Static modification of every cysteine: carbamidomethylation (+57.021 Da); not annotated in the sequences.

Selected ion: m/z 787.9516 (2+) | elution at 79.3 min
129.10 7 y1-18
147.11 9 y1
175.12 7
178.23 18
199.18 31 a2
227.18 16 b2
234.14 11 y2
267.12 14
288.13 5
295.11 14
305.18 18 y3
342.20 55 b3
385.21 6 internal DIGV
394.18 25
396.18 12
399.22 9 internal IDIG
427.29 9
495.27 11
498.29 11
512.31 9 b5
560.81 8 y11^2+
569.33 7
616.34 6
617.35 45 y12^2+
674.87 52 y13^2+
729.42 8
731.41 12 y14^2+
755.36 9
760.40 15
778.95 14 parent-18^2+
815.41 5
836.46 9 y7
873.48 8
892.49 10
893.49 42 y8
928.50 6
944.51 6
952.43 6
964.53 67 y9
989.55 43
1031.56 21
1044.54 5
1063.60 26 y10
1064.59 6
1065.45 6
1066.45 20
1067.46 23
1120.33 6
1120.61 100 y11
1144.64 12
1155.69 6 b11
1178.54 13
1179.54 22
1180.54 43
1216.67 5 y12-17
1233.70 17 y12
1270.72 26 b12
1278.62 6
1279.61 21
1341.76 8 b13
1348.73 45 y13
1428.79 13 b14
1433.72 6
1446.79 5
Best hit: LIDIGVAGFRIDASK - likely; else LIDIGVAGFRLDASK - unlikely
Likely interfering peptide: EWTLM[Oxidation]LHGTQSAPYIDQVVR (3+), giving y1 = 175.12; y5 = 616.34; y6 = 729.42; y7 = 892.49; y8 = 989.55

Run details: The protease used was trypsin. The mass spectrometer used was Orbitrap Fusion Lumos, with HCD as the fragmentation method.